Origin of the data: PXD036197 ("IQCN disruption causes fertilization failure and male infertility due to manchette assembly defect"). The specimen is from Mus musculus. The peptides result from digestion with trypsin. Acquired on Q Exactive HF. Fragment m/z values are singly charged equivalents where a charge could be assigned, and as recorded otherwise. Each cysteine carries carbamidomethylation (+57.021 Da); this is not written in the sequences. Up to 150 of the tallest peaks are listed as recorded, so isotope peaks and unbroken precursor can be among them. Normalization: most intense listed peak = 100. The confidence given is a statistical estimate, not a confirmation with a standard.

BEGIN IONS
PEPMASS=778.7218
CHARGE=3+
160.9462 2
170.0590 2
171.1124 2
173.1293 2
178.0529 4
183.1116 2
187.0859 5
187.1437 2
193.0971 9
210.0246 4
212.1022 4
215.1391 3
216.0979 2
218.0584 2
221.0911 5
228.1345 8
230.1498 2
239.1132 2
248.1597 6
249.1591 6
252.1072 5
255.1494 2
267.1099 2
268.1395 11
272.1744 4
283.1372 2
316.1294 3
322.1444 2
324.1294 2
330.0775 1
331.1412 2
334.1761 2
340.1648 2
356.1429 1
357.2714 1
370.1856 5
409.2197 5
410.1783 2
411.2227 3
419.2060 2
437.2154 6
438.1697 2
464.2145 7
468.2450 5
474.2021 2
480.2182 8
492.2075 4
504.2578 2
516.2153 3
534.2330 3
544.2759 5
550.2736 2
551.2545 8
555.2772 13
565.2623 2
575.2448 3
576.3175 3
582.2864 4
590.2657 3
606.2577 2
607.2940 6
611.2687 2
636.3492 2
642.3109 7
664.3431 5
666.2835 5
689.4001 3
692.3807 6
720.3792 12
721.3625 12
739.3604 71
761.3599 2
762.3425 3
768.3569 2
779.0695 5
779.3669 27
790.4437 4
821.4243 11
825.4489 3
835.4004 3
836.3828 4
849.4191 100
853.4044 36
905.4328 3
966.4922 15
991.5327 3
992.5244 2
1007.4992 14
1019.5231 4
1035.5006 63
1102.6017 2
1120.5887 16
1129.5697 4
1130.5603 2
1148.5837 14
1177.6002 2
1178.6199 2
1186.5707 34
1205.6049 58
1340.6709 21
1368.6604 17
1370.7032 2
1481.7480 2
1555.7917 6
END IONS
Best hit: (pyro)-QRPGQGLEWIGYINPSSGYTK, probability 0.99
Modifications: cyclisation to pyroglutamate on the N-terminus | Precursor mass error: -0.2 ppm | Order not shown by the fragments: Q1-R2, P3-Q5, T20-K21
Explained peaks: 171.1124 GL internal; 193.0971 GY-CO internal; 212.1022 NP internal; 221.0911 GY internal; 228.1345 IN internal; 230.1498 y(2)-H2O; 248.1597 y(2); 268.1395 b(2); 283.1372 PGQ internal; 316.1294 EW internal; 334.1761 IGY internal; 370.1856 y(7)(2+); 411.2227 y(3); 468.2450 y(4); 492.2075 PSSGY internal; 550.2736 b(5); 555.2772 y(5); 582.2864 PGQGLE internal; 590.2657 b(6)-NH3; 607.2940 b(6); 642.3109 y(6); 692.3807 a(7); 720.3792 b(7); 739.3604 y(7); 821.4243 a(8); 835.4004 y(8)-H2O; 836.3828 y(8)-NH3; 849.4191 b(8); 853.4044 y(8); 966.4922 y(9); 1007.4992 a(9); 1035.5006 b(9); 1120.5887 a(10); 1148.5837 b(10); 1186.5707 y(11); 1205.6049 b(11); 1340.6709 a(12); 1368.6604 b(12); 1481.7480 b(13)